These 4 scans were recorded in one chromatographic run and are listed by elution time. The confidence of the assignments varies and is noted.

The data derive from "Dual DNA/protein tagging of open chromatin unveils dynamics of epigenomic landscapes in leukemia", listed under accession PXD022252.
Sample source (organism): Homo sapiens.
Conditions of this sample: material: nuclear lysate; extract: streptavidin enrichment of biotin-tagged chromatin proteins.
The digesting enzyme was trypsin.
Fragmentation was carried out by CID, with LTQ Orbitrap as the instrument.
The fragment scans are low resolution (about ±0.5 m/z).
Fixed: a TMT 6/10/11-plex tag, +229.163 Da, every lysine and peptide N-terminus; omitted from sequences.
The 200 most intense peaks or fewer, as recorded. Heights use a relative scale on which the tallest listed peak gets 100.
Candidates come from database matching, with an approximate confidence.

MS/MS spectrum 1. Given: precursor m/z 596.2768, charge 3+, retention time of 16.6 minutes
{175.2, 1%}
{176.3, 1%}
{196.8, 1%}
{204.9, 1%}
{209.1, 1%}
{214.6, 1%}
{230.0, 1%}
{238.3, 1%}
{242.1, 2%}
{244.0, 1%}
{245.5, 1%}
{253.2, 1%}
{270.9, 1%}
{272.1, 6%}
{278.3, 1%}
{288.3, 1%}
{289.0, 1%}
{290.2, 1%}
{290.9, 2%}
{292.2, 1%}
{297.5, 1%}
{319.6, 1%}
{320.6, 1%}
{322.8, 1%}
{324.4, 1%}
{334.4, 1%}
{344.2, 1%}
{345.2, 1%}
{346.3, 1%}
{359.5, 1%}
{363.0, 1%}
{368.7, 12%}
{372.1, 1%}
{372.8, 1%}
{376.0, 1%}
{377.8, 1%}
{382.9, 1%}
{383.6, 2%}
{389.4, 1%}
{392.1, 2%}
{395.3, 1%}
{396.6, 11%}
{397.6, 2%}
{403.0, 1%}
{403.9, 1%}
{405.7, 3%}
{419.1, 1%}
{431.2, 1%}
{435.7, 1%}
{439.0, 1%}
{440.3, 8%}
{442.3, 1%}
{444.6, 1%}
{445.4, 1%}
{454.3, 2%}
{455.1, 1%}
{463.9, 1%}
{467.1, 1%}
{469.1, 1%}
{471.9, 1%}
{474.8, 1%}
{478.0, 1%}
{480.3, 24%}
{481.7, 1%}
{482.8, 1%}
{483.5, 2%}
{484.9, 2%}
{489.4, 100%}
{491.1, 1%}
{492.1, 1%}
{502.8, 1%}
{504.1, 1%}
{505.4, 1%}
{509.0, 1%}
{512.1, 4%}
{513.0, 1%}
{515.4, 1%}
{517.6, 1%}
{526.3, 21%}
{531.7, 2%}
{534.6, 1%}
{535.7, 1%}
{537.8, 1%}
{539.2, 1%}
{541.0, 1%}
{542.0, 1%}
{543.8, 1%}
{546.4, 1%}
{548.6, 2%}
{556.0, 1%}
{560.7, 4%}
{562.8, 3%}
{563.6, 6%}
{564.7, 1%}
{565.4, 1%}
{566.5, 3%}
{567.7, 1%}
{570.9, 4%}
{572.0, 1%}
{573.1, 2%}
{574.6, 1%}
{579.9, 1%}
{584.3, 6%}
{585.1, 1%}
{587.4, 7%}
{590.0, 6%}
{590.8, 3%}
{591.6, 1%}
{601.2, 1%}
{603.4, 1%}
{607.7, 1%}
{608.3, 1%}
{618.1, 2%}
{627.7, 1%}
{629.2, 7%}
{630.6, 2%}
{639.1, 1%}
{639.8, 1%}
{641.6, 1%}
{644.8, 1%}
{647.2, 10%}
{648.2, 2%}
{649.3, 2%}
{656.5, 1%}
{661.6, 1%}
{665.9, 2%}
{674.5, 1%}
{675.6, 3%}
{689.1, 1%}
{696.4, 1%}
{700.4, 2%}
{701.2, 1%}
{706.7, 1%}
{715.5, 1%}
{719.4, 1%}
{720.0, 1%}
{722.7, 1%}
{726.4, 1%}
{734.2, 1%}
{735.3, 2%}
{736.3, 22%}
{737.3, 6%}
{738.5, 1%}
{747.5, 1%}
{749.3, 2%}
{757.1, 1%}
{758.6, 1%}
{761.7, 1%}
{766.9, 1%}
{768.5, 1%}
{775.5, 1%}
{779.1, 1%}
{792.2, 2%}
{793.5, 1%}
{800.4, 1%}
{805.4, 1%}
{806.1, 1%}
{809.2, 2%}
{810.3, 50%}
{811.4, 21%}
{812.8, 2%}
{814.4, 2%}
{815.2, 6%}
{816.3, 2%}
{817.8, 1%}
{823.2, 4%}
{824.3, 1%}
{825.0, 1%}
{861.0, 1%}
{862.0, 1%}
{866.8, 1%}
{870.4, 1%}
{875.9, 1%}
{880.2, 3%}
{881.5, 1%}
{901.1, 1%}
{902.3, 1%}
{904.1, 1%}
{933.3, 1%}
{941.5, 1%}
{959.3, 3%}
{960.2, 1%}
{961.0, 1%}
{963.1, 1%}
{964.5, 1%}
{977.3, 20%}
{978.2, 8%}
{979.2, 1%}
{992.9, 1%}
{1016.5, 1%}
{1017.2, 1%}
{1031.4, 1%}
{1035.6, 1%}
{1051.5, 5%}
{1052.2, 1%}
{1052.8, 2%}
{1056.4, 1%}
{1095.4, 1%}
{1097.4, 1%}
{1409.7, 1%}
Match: SQDSYPGSPSLS(+79.97)PR, 60%; alternatively SQDSYPGSPS(+79.97)LSPR, 30%
Taxon: Homo sapiens
Peak assignments (first sequence): 272.1 [y2], 368.7 [y6++], 396.6 [b5-H2O++], 440.3 [y9-H3PO4++], 454.3 [y4-H3PO4], 455.1 [y4-H3PO4 isotope], 480.3 [y9-H2O++], 489.4 [y9++], 526.3 [b8++], 570.9 [y10++], 618.1 [b10++], 629.2 [b4-H2O], 647.2 [b4], 648.2 [b4 isotope], 665.9 [b11-H2O++], 736.3 [y6], 737.3 [y6 isotope], 749.3 [b12-H2O++], 810.3 [b5], 811.4 [b5 isotope], 823.2 [y7], 824.3 [y7 isotope], 880.2 [y8], 959.3 [y9-H2O], 960.2 [y9-H2O isotope], 977.3 [y9], 978.2 [y9 isotope], 1051.5 [b8]

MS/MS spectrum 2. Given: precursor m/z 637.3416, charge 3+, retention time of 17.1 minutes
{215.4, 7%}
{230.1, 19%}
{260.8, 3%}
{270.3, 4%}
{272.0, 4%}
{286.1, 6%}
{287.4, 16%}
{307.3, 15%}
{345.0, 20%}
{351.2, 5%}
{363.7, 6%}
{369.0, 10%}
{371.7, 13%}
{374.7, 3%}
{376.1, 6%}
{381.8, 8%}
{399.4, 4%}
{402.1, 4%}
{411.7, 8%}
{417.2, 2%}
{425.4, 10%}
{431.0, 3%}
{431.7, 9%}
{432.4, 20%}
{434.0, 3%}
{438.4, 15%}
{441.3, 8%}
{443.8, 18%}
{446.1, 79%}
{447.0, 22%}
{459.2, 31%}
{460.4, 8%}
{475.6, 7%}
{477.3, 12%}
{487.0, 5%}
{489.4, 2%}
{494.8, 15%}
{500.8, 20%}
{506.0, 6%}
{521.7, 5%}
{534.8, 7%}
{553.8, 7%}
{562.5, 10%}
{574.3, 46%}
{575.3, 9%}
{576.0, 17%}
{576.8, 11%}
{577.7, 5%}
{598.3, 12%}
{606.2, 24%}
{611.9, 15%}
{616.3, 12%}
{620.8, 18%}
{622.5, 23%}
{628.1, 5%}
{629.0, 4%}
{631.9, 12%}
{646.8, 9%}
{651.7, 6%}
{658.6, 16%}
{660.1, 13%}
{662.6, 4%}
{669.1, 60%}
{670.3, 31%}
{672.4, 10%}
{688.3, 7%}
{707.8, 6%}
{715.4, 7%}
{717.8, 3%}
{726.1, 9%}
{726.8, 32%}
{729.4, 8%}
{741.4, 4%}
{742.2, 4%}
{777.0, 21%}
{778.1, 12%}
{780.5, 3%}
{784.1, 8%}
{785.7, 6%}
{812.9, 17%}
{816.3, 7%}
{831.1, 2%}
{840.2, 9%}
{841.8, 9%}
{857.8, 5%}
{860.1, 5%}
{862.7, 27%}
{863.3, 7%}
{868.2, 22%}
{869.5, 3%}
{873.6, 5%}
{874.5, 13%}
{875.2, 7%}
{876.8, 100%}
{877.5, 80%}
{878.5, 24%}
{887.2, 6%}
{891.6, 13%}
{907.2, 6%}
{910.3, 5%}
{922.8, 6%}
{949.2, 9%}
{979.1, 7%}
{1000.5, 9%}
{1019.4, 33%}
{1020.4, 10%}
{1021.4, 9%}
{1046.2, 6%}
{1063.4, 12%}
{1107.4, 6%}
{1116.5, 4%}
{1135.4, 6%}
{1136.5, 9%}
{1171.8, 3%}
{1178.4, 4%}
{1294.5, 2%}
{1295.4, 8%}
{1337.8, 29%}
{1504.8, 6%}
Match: GGN(+0.98)RFEPYANPTK, 95%
Modified residues: deamidation on N3
Matched intensity: 28%
Taxon: Homo sapiens
Peak assignments: 381.8 [b5++], 441.3 [b3-H2O], 446.1 [b6++], 459.2 [b3], 460.4 [b3 isotope], 477.3 [y2], 494.8 [b7++], 574.3 [y3], 575.3 [y3 isotope], 598.3 [b4-NH3], 611.9 [b9++], 669.1 [b10++], 688.3 [y4], 726.8 [y10++], 741.4 [y5-H2O], 784.1 [y11++], 812.9 [y12++], 891.6 [b6], 1019.4 [y7], 1020.4 [y7 isotope]

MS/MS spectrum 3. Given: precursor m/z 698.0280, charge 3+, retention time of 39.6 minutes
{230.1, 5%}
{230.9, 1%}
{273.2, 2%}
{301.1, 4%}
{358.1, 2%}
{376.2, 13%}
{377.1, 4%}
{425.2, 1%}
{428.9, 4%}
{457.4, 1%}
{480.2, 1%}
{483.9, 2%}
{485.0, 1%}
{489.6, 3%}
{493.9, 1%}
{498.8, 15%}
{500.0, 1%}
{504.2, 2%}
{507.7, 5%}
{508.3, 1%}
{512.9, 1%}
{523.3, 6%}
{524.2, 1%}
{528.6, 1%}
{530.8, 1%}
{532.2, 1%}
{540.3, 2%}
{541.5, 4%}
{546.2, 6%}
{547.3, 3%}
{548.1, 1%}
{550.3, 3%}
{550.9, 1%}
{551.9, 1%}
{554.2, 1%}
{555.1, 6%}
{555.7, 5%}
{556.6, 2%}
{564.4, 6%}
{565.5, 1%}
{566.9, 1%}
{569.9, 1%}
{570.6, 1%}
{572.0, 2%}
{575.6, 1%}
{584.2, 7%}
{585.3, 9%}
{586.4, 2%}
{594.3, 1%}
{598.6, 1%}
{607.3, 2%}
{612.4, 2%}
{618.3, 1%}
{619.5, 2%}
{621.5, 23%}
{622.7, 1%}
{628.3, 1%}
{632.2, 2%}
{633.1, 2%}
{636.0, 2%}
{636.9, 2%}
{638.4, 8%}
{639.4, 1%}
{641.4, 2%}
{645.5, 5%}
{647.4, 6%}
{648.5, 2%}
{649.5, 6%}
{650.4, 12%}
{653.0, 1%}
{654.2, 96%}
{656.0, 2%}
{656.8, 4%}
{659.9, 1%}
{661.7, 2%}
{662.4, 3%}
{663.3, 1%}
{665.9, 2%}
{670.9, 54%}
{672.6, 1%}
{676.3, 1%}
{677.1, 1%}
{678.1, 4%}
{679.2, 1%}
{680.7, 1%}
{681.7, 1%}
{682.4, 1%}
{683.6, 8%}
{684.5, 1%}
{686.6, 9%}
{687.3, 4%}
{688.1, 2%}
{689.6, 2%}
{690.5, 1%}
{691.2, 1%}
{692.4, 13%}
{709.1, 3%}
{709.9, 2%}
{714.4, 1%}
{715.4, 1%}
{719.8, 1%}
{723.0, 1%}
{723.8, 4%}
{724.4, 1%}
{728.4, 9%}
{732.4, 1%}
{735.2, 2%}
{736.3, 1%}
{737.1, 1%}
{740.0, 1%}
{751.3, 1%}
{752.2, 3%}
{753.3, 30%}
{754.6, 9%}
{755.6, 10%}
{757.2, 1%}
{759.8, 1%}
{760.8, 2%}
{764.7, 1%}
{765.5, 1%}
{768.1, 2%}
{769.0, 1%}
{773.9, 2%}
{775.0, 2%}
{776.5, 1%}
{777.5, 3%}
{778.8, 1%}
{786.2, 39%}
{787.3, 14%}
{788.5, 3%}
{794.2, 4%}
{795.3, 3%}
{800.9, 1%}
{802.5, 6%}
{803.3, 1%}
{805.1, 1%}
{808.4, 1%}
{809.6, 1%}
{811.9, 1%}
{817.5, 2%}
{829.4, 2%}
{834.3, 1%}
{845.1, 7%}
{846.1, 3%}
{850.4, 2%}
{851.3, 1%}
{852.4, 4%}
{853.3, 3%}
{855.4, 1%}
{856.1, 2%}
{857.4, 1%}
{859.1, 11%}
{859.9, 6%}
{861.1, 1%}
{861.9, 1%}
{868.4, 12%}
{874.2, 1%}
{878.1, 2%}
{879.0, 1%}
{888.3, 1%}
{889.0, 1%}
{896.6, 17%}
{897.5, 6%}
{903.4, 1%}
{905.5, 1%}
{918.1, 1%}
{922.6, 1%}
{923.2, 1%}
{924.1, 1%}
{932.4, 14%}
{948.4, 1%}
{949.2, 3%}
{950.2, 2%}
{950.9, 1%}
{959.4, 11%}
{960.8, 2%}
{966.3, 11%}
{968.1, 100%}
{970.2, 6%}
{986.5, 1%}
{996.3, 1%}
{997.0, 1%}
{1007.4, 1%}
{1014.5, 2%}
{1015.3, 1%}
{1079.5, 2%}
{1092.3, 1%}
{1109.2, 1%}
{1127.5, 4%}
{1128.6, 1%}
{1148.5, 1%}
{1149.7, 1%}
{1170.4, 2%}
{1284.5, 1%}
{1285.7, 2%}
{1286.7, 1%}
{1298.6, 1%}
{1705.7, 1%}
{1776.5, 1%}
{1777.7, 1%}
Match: unknown

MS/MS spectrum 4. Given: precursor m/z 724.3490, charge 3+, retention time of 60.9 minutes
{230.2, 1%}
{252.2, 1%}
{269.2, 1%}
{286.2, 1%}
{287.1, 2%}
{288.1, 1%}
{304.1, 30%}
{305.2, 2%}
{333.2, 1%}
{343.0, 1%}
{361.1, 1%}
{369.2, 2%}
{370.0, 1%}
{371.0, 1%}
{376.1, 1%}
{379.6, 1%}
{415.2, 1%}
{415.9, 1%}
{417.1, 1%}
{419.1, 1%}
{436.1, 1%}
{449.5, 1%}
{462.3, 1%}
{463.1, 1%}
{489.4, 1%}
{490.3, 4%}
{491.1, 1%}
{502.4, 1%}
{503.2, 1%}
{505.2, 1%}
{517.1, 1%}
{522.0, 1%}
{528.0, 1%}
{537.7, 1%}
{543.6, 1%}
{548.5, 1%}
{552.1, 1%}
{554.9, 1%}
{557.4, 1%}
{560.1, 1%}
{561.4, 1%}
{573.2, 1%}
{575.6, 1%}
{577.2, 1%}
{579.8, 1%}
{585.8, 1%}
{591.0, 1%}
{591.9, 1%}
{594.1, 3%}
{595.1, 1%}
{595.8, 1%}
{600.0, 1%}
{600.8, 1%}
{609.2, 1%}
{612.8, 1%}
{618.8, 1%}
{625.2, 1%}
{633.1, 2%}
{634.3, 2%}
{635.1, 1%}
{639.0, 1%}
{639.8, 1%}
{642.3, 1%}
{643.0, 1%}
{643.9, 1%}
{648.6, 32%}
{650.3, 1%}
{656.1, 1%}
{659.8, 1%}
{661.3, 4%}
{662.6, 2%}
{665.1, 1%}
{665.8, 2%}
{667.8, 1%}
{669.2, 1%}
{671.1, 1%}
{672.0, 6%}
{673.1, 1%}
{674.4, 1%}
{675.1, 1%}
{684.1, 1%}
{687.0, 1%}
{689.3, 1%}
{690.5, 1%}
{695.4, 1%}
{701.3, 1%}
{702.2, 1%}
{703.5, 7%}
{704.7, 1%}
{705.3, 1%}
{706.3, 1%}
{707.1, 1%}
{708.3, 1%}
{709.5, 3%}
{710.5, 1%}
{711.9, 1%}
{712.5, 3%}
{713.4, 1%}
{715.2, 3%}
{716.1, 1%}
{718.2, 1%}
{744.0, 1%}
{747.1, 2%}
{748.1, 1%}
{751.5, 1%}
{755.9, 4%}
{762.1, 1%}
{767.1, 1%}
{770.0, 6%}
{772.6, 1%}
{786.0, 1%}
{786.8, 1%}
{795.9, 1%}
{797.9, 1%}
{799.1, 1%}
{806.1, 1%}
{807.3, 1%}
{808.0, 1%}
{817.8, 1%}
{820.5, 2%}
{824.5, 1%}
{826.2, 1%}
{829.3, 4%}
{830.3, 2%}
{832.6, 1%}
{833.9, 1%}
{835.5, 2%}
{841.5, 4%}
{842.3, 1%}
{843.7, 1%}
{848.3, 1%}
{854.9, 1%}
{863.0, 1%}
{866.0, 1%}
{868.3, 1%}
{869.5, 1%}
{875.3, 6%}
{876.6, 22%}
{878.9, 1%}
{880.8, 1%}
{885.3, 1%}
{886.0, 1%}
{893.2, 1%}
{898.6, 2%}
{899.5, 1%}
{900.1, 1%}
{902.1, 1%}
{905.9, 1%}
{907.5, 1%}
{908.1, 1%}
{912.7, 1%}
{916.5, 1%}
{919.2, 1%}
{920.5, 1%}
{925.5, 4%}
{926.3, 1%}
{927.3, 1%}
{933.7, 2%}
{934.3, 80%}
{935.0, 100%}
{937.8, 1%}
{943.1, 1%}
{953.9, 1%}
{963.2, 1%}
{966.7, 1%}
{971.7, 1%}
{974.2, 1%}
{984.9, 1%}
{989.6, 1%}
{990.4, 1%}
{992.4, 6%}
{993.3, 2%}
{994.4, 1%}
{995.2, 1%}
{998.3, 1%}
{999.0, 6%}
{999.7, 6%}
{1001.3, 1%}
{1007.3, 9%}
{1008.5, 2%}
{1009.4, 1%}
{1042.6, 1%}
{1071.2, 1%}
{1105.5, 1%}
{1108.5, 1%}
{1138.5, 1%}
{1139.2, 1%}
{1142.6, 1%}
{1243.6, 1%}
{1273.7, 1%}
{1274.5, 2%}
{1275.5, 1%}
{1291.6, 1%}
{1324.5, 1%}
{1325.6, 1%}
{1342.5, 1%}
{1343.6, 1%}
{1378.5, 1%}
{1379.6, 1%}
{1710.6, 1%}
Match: MESGIEPSVDLETLDER and a sodium ion in place of a proton (+21.982 Da), position not fixed by the fragments, 90%
Taxon: Homo sapiens
Peak assignments: 304.1 [y2], 490.3 [b2], 491.1 [b2 isotope], 633.1 [y5], 648.6 [y11++ or b10++], 841.5 [y15++], 875.3 [y7], 876.6 [b6 or b14++], 925.5 [b15-H2O++], 934.3 [b15++], 999.0 [b16++]